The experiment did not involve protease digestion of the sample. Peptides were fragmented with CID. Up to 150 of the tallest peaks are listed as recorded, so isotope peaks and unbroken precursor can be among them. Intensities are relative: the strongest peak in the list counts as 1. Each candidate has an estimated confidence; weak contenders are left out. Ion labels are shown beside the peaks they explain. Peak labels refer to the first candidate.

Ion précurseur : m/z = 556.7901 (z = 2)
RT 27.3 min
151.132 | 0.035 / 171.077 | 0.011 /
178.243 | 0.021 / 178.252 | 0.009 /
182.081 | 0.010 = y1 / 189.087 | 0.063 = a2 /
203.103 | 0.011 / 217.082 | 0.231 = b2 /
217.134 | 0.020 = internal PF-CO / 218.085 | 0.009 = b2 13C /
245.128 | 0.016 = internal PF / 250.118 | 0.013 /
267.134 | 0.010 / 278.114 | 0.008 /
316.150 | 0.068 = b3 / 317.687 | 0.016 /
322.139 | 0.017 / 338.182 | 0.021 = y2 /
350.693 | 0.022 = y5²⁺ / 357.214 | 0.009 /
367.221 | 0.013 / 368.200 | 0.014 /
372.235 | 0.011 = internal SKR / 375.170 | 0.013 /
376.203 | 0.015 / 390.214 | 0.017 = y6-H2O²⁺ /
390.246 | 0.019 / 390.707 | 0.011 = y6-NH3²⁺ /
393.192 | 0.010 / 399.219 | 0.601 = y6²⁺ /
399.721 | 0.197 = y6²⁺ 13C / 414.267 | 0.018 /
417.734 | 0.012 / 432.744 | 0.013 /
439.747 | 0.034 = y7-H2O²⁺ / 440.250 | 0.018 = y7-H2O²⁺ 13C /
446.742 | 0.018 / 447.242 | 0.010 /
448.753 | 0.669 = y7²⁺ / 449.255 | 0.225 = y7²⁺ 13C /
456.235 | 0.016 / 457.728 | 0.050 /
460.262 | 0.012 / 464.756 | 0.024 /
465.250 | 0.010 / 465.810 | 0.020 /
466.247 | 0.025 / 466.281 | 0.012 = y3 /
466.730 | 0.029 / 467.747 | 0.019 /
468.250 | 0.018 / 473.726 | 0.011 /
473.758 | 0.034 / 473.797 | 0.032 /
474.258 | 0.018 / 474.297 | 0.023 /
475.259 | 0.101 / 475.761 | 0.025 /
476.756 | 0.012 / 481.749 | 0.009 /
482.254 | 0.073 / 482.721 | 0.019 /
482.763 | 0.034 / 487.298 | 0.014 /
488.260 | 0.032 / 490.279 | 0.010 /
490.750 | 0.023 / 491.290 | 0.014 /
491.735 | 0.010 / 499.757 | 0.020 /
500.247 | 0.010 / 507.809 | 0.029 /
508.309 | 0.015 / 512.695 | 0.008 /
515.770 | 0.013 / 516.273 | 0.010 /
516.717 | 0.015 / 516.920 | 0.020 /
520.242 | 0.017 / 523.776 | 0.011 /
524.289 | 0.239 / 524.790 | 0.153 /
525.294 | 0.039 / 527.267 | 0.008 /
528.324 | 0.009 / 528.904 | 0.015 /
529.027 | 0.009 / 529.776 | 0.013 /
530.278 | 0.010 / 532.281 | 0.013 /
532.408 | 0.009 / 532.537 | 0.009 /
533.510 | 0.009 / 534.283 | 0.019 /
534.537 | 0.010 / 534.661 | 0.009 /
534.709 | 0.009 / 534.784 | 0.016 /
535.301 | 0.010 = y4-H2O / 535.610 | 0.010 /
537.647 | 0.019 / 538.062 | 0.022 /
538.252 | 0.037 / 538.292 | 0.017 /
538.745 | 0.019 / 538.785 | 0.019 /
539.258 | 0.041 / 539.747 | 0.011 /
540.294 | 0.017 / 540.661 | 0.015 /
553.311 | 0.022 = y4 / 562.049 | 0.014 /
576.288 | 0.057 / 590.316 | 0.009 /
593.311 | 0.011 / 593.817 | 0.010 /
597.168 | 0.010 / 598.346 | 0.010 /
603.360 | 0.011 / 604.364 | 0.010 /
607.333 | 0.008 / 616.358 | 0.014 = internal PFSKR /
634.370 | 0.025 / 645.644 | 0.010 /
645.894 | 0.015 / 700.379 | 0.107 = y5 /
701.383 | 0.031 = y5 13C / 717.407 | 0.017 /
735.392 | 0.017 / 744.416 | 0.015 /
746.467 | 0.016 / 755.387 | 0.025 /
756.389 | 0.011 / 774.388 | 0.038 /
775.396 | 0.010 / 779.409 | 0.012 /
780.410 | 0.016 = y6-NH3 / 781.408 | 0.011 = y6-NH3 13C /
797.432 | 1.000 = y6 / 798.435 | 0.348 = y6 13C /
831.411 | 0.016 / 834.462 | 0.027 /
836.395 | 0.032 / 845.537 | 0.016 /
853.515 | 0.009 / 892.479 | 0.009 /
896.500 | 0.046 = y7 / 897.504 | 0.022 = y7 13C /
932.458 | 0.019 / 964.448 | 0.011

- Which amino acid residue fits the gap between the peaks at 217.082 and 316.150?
  The residue matching the gap of 99.068 is valine (V), residue mass 99.068.

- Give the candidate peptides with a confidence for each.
  * SEVPFSKRY, probability 0.99